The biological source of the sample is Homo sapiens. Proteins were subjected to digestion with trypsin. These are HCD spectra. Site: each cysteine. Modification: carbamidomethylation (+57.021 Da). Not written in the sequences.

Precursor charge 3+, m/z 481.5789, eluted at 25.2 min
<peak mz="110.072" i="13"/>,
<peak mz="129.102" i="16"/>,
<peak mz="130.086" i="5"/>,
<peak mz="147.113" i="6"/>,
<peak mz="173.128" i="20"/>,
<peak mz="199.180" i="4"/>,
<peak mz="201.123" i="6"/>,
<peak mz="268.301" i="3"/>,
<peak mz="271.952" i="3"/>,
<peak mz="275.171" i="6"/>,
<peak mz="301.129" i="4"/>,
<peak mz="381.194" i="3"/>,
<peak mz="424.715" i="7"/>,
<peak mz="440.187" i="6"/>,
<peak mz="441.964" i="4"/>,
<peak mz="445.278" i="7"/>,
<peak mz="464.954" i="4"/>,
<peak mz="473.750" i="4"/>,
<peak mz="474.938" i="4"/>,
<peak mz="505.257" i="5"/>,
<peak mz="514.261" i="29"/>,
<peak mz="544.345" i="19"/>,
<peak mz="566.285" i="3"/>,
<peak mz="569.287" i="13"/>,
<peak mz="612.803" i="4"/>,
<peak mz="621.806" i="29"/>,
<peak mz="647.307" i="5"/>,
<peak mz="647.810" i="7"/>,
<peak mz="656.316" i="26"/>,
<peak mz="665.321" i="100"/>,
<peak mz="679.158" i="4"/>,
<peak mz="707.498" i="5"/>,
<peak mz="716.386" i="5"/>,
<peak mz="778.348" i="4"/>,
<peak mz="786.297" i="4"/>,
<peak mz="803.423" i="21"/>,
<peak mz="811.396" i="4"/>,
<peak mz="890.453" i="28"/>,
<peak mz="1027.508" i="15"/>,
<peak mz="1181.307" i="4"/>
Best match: LSSQHSSGDVGLGAK
Estimated confidence: secure, 99%
Mass error: -0.9 ppm
Intensity explained: 82%
Precursor neutral mass: 1441.715 Da
Labelled peaks:
110.072,imm(H)
129.102,y1-H2O+
130.086,y1-NH3+
147.113,y1+
173.128,a2+
201.123,b2+
275.171,y3+
440.187,internal SSQH
445.278,y5+
505.257,y11-H2O++
514.261,y11++
544.345,y6+
569.287,y12-H2O++
612.803,y13-H2O++
621.806,y13++
656.316,y14-H2O++
665.321,y14++
716.386,y8+
803.423,y9+
890.453,y10+
1027.508,y11+